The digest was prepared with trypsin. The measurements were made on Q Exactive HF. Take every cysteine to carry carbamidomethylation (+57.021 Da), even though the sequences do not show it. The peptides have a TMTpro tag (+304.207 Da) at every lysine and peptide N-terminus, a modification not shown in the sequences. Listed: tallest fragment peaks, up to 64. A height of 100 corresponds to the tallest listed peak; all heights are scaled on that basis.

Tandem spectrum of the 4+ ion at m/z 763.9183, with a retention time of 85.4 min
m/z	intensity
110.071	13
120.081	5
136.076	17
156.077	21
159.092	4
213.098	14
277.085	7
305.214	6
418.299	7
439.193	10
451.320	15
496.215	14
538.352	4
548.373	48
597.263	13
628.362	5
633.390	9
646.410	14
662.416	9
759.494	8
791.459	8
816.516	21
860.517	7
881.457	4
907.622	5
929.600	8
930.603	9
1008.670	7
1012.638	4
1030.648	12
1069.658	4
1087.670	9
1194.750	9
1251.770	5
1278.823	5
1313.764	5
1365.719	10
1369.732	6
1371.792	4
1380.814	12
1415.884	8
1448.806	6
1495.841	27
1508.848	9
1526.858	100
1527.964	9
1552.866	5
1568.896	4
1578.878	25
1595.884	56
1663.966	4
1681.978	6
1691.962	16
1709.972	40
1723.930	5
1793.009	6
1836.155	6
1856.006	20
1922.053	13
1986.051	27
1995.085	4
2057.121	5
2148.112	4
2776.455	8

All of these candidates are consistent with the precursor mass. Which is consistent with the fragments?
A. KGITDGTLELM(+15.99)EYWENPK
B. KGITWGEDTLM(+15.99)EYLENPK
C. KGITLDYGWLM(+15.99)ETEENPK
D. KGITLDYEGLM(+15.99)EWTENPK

Selected: B, KGITWGEDTLM(+15.99)EYLENPK.

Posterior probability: 99%
Marked peaks: immonium Y = 136.076; immonium W = 159.092; tag ion = 305.214; y1 = 451.320; y2 = 548.373; y3 = 662.416; y4 = 791.459; b3 = 907.622; b4 = 1008.670; b5 = 1194.750; b6 = 1251.770; b7 = 1380.814; b8 = 1495.841; b9-H2O = 1578.878; a10 = 1681.978; b10-H2O = 1691.962; b10 = 1709.972; b11-CH4SO = 1793.009; b12-CH4SO = 1922.053; b12 = 1986.051